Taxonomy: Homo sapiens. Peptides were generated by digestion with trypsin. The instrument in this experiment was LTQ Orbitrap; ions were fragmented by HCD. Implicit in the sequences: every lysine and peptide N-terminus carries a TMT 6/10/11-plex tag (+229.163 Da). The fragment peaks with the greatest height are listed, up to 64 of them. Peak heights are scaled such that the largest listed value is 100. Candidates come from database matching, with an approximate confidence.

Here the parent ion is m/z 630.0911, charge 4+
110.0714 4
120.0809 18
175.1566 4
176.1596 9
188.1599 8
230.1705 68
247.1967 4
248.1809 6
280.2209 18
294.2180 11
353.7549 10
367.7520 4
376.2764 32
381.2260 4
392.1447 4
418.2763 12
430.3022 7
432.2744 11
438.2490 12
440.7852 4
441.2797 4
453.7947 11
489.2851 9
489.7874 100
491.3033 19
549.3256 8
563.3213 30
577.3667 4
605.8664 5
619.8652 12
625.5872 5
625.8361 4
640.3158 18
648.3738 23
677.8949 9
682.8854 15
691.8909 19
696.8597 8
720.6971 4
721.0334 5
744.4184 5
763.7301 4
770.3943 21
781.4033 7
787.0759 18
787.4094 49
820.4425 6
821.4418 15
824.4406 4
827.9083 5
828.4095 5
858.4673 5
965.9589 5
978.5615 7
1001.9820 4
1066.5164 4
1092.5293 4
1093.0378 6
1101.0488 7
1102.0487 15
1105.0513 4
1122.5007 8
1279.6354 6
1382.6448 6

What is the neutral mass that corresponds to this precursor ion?
Result 2516.335 Da; calc: (m/z − 1.00728) × 4.

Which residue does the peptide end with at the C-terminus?
K, that is, lysine.

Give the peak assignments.
120.0809 (immonium F); 230.1705 (intact tag); 294.2180 (b1 2+); 367.7520 (b2 2+); 376.2764 (y1); 381.2260 (y4 2+); 392.1447 (int. FED); 432.2744 (b3 2+); 438.2490 (y5 2+); 489.7874 (b4 2+); 491.3033 (y2); 563.3213 (b5 2+); 619.8652 (b6 2+); 625.5872 (precursor-H2O 4+); 625.8361 (precursor-NH3 4+); 640.3158 (y9 2+); 648.3738 (b7 2+); 682.8854 (b8-H2O 2+); 691.8909 (b8 2+); 696.8597 (y10 2+); 744.4184 (y4-NH3); 770.3943 (y11 2+); 827.9083 (y12 2+); 828.4095 (y12 2+ isotope); 858.4673 (y5-NH3); 965.9589 (y14 2+); 978.5615 (b4); 1279.6354 (y9)

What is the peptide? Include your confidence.
KFEDFLGSMENNRDK 99%